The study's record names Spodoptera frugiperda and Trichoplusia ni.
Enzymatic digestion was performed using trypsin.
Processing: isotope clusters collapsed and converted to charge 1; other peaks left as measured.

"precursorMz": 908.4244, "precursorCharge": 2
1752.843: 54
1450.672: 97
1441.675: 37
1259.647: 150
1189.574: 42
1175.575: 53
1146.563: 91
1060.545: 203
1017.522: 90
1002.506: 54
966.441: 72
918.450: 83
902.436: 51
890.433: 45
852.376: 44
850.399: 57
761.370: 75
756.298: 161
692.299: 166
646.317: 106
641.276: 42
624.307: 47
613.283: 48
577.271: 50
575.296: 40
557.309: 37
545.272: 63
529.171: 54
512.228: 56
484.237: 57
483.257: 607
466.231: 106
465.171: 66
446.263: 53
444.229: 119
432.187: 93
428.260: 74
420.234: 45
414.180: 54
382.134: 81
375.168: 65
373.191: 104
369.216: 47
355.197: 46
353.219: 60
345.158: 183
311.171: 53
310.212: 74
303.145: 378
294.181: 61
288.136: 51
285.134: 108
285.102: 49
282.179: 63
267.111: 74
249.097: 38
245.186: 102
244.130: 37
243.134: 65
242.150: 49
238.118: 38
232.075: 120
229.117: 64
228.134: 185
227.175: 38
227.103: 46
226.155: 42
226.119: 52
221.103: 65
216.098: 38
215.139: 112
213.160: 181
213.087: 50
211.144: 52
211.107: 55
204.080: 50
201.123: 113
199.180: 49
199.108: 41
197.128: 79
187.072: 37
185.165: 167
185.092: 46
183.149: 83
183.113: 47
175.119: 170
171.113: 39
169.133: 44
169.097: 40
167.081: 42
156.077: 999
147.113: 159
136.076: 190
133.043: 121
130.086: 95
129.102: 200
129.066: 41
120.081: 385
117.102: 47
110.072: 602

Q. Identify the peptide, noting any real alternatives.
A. VQM(ox)HEDPIGFTLEFH (prob. 99%)

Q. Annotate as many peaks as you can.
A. 156.077 -> y1 +H, 303.145 -> y2 +F, 432.187 -> y3 +E, 545.272 -> y4 +L, 646.317 -> y5 +T, 1060.545 -> y9, 1175.575 -> y10 +D, 1441.675 -> y12 +HE, 228.134 -> b2 +VQ, 375.168 -> b3 +M(ox), 512.228 -> b4 +H, 641.276 -> b5 +E, 756.298 -> b6 +D, 966.441 -> b8 +PI, 285.134 -> y2-H2O, 414.180 -> y3-H2O, 211.107 -> b2-NH3, 311.171 -> b3-CH4SO, 577.271 -> b5-CH4SO, 692.299 -> b6-CH4SO, 902.436 -> b8-CH4SO, 484.237 -> a4, 382.134 -> int. HED, 529.171 -> int. M(ox)HED, 110.072 -> imm. H, 120.081 -> imm. F

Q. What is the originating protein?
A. Nucleosome assembly protein 1-like 1 isoform X1 (LOC118270957, A0A9R0D6Y5, Spodoptera frugiperda), residues 228 to 242 (other genes whose proteins hold it: 1).

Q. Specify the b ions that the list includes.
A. b2, b3, b4, b5, b6 and b8.

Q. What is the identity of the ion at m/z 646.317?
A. For m/z 646.317, the assignment is y5: the last 5 residues (TLEFH), charge 1+.